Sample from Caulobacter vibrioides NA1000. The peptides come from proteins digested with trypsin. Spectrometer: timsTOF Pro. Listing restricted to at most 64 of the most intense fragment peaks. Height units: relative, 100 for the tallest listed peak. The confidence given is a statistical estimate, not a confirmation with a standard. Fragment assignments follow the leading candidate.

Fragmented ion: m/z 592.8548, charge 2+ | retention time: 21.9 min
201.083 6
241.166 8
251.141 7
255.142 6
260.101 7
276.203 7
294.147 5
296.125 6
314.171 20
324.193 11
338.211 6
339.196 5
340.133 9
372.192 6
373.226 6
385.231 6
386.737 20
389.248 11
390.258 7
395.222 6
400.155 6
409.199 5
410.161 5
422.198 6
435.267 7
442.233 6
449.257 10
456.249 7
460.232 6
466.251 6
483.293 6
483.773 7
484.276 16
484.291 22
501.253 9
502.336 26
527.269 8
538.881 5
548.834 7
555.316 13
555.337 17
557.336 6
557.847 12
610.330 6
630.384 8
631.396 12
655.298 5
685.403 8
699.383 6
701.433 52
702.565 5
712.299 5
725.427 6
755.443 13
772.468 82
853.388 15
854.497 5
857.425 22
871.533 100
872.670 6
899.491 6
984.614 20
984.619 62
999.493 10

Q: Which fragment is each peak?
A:
ion	m/z
y3+ +NKK	389.25
y4+ +L	502.34
y5+ +Q	630.38
y6+ +A	701.43
y7+ +A	772.47
y7++	386.74
y8+ +V	871.53
y9+ +I	984.62
y10++ +E	557.34
b2+ +AE	201.08
b3+ +I	314.17
b5+ +VA	484.28
b6+ +A	555.32
y7-NH3+	755.44
y8-NH3+	854.50
y9-NH3++	484.29
b4-H2O+	395.22

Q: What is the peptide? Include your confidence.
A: AEIVAAQLNKK
Conf.: confident, 99%